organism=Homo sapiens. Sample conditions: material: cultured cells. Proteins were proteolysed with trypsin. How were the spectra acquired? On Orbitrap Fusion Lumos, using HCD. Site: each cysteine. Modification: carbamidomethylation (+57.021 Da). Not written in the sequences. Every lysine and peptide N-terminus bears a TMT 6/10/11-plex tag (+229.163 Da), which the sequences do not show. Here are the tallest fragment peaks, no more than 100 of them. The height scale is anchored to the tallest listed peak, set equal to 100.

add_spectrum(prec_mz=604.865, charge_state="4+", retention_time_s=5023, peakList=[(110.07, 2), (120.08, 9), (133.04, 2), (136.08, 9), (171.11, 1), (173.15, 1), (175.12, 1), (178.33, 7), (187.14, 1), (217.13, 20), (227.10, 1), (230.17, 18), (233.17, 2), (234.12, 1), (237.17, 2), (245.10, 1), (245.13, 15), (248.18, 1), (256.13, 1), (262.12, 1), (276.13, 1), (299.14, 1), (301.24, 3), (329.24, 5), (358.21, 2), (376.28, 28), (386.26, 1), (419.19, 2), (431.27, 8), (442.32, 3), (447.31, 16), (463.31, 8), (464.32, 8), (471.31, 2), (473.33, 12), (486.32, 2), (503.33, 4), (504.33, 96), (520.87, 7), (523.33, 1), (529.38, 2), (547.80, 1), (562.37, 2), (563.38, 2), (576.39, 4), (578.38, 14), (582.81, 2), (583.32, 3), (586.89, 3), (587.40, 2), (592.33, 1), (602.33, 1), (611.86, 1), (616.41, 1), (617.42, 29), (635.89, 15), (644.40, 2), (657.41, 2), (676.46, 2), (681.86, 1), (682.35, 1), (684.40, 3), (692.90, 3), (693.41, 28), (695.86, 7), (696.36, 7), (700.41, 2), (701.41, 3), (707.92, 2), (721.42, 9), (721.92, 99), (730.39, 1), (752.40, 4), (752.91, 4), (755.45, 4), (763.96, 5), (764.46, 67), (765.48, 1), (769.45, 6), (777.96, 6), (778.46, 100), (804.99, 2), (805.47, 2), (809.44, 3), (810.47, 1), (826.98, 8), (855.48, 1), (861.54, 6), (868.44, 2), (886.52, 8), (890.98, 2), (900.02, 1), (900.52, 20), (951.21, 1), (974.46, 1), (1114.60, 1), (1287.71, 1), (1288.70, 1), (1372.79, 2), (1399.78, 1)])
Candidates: {"VLQKLDDDGLPFIGAK": 0.99}
Elemental formula: C103[13C]12H189N22[15N]3O30
Calculated mass: 2415.4346 Da
Explained intensity: 69%
Backbone bonds with an ion: 14 of 15
Protein: DNA-directed RNA polymerase I subunit RPA2 (POLR1B, Q9H9Y6)
Neutral mass: 2415.431 Da
Order not shown by the fragments: Q3-K4
Peak labels:
b10^2	778.46
b9^2	721.92
y3	504.33
y4	617.42
b8^2	693.41
y1	376.28
PF-28 internal	217.13
b12^2	900.52
intact tag	230.17
y2	447.31
PF internal	245.13
b7^2	635.89
b6^2	578.38
imm. F	120.08
b11^2	826.98
b4^2	464.32
y6^2	431.27
b5^2	520.87
b10-18^2	769.45
y6	861.54
b1	329.24
b2	442.32
b8-18^2	684.40
a1	301.24
LPF internal	358.21
y3-18	486.32
GL internal	171.11